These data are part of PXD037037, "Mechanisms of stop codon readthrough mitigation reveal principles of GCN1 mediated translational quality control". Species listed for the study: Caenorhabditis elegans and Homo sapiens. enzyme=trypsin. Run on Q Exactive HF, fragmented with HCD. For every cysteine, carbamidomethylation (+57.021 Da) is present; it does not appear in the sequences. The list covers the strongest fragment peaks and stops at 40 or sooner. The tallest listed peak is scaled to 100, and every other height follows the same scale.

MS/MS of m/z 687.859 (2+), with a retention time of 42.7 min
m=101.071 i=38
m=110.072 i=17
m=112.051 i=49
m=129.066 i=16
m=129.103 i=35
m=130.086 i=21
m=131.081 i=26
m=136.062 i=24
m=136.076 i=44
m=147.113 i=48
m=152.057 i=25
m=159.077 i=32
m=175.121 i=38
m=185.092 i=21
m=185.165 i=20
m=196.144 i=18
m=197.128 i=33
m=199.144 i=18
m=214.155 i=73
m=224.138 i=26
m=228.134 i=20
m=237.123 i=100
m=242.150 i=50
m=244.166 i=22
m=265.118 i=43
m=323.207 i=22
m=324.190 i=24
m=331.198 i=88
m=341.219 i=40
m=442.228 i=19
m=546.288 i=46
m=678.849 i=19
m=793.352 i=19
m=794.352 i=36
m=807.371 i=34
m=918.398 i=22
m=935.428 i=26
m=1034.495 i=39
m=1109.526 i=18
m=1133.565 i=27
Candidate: QLVVQCTSQPSK
Conf.: very strong
Mods: only the fixed ones
Molecular formula: C57H99N17O20S
Calculated monoisotopic mass: 1373.6973 Da
Share of listed intensity explained: 57%
Backbone bonds with an ion: 7 of 11
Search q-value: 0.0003
Source protein: Kynurenine 3-monooxygenase (kmo-1, Q21795)
Position in protein: 139-150
Neutral mass: 1373.703 Da
Order not shown by the fragments: Q1-L2, C6-T7, S8-Q9, P10-S11
Ions assigned: 101.071 -> a1, 129.103 -> y1-H2O, 130.086 -> y1-NH3, 147.113 -> y1, 185.092 -> PS internal, 199.144 -> VV internal, 214.155 -> a2, 224.138 -> b2-H2O, 228.134 -> VQ internal, 242.150 -> b2, 323.207 -> b3-H2O, 324.190 -> b3-NH3, 331.198 -> y3, 341.219 -> b3, 442.228 -> y4-NH3, 546.288 -> y5, 678.849 -> precursor-H2O²⁺, 807.371 -> y7, 918.398 -> y8-NH3, 935.428 -> y8, 1034.495 -> y9, 1133.565 -> y10